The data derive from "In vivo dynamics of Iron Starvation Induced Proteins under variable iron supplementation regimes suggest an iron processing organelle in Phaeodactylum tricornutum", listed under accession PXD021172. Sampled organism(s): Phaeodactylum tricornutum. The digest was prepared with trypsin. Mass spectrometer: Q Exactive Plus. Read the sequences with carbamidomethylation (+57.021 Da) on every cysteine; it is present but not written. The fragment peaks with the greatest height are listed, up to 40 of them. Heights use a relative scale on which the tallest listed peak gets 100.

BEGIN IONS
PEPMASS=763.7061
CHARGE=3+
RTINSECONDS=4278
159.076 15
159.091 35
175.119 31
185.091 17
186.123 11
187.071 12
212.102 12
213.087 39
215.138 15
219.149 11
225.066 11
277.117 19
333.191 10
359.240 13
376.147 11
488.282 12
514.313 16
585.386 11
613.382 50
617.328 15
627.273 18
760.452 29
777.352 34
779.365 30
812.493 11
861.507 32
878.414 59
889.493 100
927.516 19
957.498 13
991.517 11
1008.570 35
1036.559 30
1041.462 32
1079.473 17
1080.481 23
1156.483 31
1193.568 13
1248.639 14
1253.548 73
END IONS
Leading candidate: RFPLVFEFPDYTCEELAR
Probability: 0.99
Next best: n/a
Mods: only the fixed ones
Elemental formula: C106H153N25O30S
Matched intensity: 64%
Cleavages seen: 12 of 17
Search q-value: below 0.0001
Protein match: AAA+ ATPase domain-containing protein (PTTT1_LOCUS54, A0A8J9WY71)
Protein positions: 199-216
Species: Phaeodactylum tricornutum
Neutral mass: 2288.096 Da
Residues whose order the peaks leave open: R1-L4, Y11-T12, L16-A17
Annotation: y1 = 175.119, int. PD-CO = 185.091, int. PD = 213.087, int. FE = 277.117, y3 = 359.240, int. PDY = 376.147, y4 = 488.282, b4 = 514.313, a5 = 585.386, b5 = 613.382, y5 = 617.328, y10^2 = 627.273, b6 = 760.452, y6 = 777.352, b7 = 889.493, a8 = 1008.570, b8 = 1036.559, y8 = 1041.462, y9 = 1156.483, b10 = 1248.639, y10 = 1253.548